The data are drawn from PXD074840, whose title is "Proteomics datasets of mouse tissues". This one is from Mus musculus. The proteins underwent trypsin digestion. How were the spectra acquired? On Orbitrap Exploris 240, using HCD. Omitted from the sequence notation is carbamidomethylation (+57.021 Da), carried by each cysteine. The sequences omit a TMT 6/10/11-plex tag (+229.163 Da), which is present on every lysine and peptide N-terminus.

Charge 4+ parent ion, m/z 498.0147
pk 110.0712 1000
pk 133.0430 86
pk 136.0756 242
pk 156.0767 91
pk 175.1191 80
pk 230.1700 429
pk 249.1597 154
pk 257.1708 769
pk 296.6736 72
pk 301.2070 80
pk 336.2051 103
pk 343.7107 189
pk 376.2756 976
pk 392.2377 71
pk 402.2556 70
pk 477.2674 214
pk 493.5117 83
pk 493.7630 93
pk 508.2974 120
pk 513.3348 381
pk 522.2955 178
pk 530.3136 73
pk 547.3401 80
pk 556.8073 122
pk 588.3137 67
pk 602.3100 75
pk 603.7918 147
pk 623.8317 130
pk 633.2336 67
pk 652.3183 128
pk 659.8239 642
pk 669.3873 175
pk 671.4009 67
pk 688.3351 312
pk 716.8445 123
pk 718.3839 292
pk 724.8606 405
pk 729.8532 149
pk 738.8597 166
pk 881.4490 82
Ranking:
- ATQRPPYCDGTHK: confident
Chemical formula: C80[13C]8H139N23[15N]2O25S; Error: -0.3 ppm; Intensity explained: 77%; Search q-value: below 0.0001; Protein: CDGSH iron-sulfur domain-containing protein 3, mitochondrial (Cisd3, B1AR13)
Peak assignments:
pk 110.0712 1000 <imm H>
pk 133.0430 86 <imm C(cam)>
pk 136.0756 242 <imm Y>
pk 156.0767 91 <none>
pk 175.1191 80 <none>
pk 230.1700 429 <intact tag>
pk 249.1597 154 <none>
pk 257.1708 769 <y2++>
pk 296.6736 72 <none>
pk 301.2070 80 <b1>
pk 336.2051 103 <y4++>
pk 343.7107 189 <b4++>
pk 376.2756 976 <y1>
pk 392.2377 71 <b5++>
pk 402.2556 70 <b2>
pk 477.2674 214 <none>
pk 493.5117 83 <parent-H2O++++>
pk 493.7630 93 <parent-NH3++++>
pk 508.2974 120 <none>
pk 513.3348 381 <y2>
pk 522.2955 178 <b7++>
pk 530.3136 73 <b3>
pk 547.3401 80 <none>
pk 556.8073 122 <none>
pk 588.3137 67 <none>
pk 602.3100 75 <b8++>
pk 603.7918 147 <y8++>
pk 623.8317 130 <none>
pk 633.2336 67 <int(PPYCD)>
pk 652.3183 128 <y9++>
pk 659.8239 642 <b9++>
pk 669.3873 175 <b4-NH3>
pk 671.4009 67 <y4>
pk 688.3351 312 <b10++>
pk 716.8445 123 <none>
pk 718.3839 292 <none>
pk 724.8606 405 <none>
pk 729.8532 149 <b11-H2O++>
pk 738.8597 166 <b11++>
pk 881.4490 82 <none>